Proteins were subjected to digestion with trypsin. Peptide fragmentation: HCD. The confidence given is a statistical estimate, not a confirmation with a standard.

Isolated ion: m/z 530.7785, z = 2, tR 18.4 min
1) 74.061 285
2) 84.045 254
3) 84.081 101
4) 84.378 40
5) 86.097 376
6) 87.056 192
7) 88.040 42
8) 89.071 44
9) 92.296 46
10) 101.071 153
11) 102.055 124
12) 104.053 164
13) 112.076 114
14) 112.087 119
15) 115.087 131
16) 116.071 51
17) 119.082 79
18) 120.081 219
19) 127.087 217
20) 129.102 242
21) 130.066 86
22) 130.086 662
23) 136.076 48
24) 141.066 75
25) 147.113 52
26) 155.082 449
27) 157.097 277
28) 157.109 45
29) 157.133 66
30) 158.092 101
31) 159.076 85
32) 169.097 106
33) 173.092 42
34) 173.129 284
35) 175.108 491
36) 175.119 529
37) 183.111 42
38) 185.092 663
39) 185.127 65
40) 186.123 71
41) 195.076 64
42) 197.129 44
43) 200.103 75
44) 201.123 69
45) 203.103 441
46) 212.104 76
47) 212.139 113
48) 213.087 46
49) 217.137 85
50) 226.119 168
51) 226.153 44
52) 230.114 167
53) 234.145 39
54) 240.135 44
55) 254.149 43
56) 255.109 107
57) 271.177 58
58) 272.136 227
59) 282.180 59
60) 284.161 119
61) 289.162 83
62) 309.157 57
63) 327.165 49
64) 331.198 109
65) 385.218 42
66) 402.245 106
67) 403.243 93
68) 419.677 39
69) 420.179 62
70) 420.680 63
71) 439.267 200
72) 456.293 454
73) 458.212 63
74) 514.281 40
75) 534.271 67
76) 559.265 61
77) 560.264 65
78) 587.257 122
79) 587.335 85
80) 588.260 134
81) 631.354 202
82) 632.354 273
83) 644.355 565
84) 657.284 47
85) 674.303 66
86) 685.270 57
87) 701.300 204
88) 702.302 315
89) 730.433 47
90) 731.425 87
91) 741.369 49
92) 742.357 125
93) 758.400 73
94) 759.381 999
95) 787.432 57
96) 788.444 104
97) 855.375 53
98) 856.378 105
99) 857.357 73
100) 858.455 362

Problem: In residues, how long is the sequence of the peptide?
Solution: Residue count: 10.

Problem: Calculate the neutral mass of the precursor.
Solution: 1059.542 Da, the result of (m/z minus 1.00728) times 2.

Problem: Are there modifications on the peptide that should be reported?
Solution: Yes. The peptide carries the following: deamidation on N4.

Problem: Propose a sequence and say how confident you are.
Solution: TTVN(+0.98)GMPALR
ID confidence: 99%

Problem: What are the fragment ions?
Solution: 175.12 [y1]; 456.29 [y4]; 587.34 [y5]; 644.36 [y6]; 759.38 [y7]; 858.46 [y8]; 203.10 [b2]; 157.11 [y1-18]; 158.09 [y1-17]; 271.18 [y2-17]; 439.27 [y4-17]; 742.36 [y7-17]; 185.09 [b2-18]; 284.16 [b3-18]; 74.06 [a1]; 175.11 [a2]; 157.13 [int. AL-28]; 169.10 [int. PA]; 173.13 [int. TV-28]; 183.11 [int. TV-18]; 185.13 [int. AL]; 201.12 [int. TV]; 282.18 [int. PAL]; 86.10 [immonium L/I]; 104.05 [immonium M]; 112.09 [immonium R-17]